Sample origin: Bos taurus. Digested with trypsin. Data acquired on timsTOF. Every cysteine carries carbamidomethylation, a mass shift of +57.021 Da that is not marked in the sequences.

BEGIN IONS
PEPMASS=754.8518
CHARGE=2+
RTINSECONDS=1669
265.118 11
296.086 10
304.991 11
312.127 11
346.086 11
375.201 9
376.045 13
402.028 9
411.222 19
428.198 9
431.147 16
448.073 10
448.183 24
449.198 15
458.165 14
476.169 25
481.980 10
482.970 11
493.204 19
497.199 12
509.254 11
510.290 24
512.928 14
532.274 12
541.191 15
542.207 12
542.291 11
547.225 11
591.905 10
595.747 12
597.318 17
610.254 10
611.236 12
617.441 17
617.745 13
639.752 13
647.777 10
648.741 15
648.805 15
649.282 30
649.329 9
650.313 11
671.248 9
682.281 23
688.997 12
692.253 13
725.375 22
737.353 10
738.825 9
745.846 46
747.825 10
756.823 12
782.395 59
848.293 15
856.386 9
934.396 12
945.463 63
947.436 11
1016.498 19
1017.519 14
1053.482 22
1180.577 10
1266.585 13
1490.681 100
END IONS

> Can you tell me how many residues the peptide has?
Length: 13 residues.

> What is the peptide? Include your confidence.
QNSYAYGQSVTYK (confidence 0.99)

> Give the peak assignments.
y8+ at 945.463 | y7+ at 782.395 | precursor-H2O++ at 745.846 | b4-NH3+ at 476.169 | y4+ at 510.290 | y6+ at 725.375 | b4+ at 493.204 | y3+ at 411.222 | y9+ at 1016.498 | y5+ at 597.318 | y11+ at 1266.585 | b3-H2O+ at 312.127

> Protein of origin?
CD55 molecule (CD55, G3X6M2), residues 232 to 244 (shared; other genes: 1).

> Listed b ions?
b4.

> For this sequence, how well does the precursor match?
Theory gives m/z 754.8544; the error is then -3.5 ppm.

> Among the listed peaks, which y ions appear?
y3, y4, y5, y6, y7, y8, y9 and y11.